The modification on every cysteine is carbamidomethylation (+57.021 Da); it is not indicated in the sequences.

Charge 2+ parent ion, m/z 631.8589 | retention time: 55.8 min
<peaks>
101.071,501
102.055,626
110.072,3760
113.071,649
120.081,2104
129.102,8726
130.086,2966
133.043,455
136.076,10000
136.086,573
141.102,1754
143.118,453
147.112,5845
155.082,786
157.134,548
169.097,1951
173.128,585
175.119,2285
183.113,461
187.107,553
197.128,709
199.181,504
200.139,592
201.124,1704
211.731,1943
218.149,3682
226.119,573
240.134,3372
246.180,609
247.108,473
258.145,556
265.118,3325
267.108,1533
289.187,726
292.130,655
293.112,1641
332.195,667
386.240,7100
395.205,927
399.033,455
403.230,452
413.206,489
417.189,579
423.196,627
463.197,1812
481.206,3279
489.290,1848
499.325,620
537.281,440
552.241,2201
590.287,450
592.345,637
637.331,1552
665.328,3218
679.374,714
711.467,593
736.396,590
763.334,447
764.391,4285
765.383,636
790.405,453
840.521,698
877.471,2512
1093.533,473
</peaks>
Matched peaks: 147.11 -> y1 +K, 218.15 -> y2 +A, 289.19 -> y3 +A, 386.24 -> y4 +P, 499.33 -> y5 +I, 711.47 -> y7 +LV, 840.52 -> y8 +E, 489.29 -> y9 2+ +H, 423.20 -> b4, 552.24 -> b5 +E, 665.33 -> b6 +L, 764.39 -> b7 +V, 877.47 -> b8 +I, 130.09 -> y1-NH3, 200.14 -> y2-H2O, 201.12 -> y2-NH3, 129.10 -> a2, 258.15 -> a3, 395.21 -> a4, 637.33 -> a6, 736.40 -> a7, 141.10 -> PA-CO internal, 169.10 -> PA internal, 240.13 -> PAA internal, 267.11 -> EH internal, 102.06 -> imm. E, 110.07 -> imm. H
Best candidate: VGEHELVIPAAK 99%
Chemical formula: C57H95N15O17; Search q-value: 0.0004; Observed mass: 1261.703 Da; Residues whose order the peaks leave open: V1-E3

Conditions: The sample: organism: human gut metagenome; material: feces. Protease used: trypsin. Acquisition instrument: Q Exactive HF.